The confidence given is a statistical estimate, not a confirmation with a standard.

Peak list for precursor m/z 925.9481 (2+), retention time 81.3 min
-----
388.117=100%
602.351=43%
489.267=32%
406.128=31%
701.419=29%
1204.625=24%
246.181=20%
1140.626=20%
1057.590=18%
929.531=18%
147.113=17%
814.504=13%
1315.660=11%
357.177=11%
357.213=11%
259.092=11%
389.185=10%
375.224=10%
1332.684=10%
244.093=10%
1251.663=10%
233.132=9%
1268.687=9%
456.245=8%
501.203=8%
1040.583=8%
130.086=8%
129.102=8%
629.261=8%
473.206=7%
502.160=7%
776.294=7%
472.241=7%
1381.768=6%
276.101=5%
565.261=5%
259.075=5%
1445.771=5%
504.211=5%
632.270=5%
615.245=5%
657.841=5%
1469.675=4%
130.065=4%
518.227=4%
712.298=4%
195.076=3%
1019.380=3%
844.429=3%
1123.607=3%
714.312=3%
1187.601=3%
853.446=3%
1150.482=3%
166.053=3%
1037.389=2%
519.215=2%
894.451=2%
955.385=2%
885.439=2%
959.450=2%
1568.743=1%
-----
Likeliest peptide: EEM[Oxidation]LQM[Oxidation]QDIVLNEVK
Conf.: firm
Modified residues: oxidation on M3 and oxidation on M6
Formula: C77H131N19O29S2
Monoisotopic mass: 1849.8802 Da
Intensity explained: 85%
Species: Homo sapiens
Observed mass: 1849.882 Da
Order taken from the database: none
Ions assigned: y(1) 147.11 | y(2) 246.18 | y(3) 375.22 | y(4) 489.27 | y(5) 602.35 | y(6) 701.42 | y(7) 814.50 | y(8) 929.53 | y(9) 1057.59 | y(10) 1204.63 | y(11) 1332.68 | y(12) 1445.77 | b(2) 259.09 | b(3) 406.13 | b(4) 519.22 | b(8) 1037.39 | b(9) 1150.48 | y(1)-H2O 129.10 | y(1)-NH3 130.09 | y(3)-H2O 357.21 | y(4)-NH3 472.24 | y(10)-CH4SO 1140.63 | y(10)-NH3 1187.60 | y(11)-CH4SO 1268.69 | y(11)-NH3 1315.66 | y(11)-H2O^2 657.84 | y(12)-CH4SO 1381.77 | b(3)-H2O 388.12 | b(4)-H2O 501.20 | b(5)-H2O 629.26 | b(6)-H2O 776.29 | b(8)-H2O 1019.38 | internal QD 244.09 | internal QM[Oxidation] 276.10 | internal QDI 357.18 | internal M[Oxidation]LQ 389.19 | internal QDIV 456.25 | internal M[Oxidation]QDI 504.21 | internal EM[Oxidation]LQ 518.23

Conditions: The sample analysed here came from Homo sapiens. Digestion enzyme: trypsin. MS/MS on Orbitrap Exploris 480, fragmentation by HCD.